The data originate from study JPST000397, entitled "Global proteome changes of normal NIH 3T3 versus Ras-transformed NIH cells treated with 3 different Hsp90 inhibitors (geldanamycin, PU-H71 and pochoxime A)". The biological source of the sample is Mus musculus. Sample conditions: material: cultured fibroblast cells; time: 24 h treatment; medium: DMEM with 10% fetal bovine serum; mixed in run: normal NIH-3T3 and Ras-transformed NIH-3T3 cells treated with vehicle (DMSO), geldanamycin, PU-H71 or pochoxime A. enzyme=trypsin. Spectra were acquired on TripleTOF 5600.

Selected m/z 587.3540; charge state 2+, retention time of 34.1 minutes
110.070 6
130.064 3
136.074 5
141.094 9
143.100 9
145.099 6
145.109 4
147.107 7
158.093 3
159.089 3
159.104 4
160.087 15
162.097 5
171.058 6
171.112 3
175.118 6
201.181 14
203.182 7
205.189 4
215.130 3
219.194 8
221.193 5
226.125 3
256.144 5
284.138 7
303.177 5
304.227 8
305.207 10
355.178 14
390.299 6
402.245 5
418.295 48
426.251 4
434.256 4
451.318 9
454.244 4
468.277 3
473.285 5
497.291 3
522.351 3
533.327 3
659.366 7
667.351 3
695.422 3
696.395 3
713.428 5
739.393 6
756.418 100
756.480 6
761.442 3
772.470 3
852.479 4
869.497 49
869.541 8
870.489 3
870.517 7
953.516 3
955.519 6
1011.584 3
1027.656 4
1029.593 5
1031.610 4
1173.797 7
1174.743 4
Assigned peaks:
m/z 175.12: y1
m/z 303.18: y3
m/z 402.25: y4
m/z 473.29: y5
m/z 659.37: y6
m/z 756.42: y7
m/z 418.30: b1
m/z 772.47: b4
m/z 158.09: y1-NH3
m/z 739.39: y7-NH3
m/z 390.30: a1
m/z 355.18: int(PWA)
m/z 454.24: int(PWAV)
m/z 159.09: immonium W
Peptide call: [iTRAQ8plex]-LPWAVAGR (0.99)
Elemental formula: C48[13C]7H88N15[15N]O12
Theoretical neutral mass: 1172.6973 Da
Backbone bonds with an ion: 6 of 7
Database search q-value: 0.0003
Protein match: Saccharopine dehydrogenase-like oxidoreductase (Sccpdh, Q8R127)
Organism: Mus musculus
Stretches of unproven order: A6-G7